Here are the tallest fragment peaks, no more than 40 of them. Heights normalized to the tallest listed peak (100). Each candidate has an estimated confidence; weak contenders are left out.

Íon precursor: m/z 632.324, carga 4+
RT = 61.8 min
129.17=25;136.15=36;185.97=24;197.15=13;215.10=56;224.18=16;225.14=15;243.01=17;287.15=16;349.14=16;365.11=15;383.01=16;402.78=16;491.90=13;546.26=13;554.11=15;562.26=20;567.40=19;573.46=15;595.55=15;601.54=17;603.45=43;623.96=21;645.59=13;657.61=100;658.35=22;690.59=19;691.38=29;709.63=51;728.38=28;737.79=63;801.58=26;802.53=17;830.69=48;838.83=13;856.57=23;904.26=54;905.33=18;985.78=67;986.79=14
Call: ELTGGVYFGEPKEITTLEDGSKR - 99%
Modifications: none
Elemental formula: C111H176N28O39
Share of listed intensity explained: 59%
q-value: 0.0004
Source protein: 3-isopropylmalate dehydrogenase (leuB, A0AAX3WA53)
Location: 136-158
Species: Methylorubrum extorquens
Stretches of unproven order: E1-L2, T3-G4, G9-E10, P11-T16, G20-R23
What each peak is:
129.17=25 <unassigned>;136.15=36 <Y immonium>;185.97=24 <unassigned>;197.15=13 <unassigned>;215.10=56 <a2>;224.18=16 <y4++>;225.14=15 <unassigned>;243.01=17 <b2>;287.15=16 <unassigned>;349.14=16 <unassigned>;365.11=15 <unassigned>;383.01=16 <unassigned>;402.78=16 <y7++>;491.90=13 <unassigned>;546.26=13 <unassigned>;554.11=15 <y15+++>;562.26=20 <y5>;567.40=19 <unassigned>;573.46=15 <unassigned>;595.55=15 <unassigned>;601.54=17 <unassigned>;603.45=43 <unassigned>;623.96=21 <unassigned>;645.59=13 <unassigned>;657.61=100 <y17+++>;658.35=22 <unassigned>;690.59=19 <y18+++>;691.38=29 <y6>;709.63=51 <y19+++>;728.38=28 <y13-H2O++ or y20+++>;737.79=63 <y13++>;801.58=26 <unassigned>;802.53=17 <unassigned>;830.69=48 <y15++>;838.83=13 <unassigned>;856.57=23 <unassigned>;904.26=54 <y16++>;905.33=18 <unassigned>;985.78=67 <y17++>;986.79=14 <unassigned>

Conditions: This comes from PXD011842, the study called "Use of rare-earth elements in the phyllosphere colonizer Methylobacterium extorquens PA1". Organism of origin: Methylorubrum extorquens PA1. Sample conditions: strain: PA1; material: bacterial cells. The proteins were cleaved with trypsin. Run on Orbitrap Fusion, fragmented with HCD. Expect fragment mass errors of up to 0.5 m/z.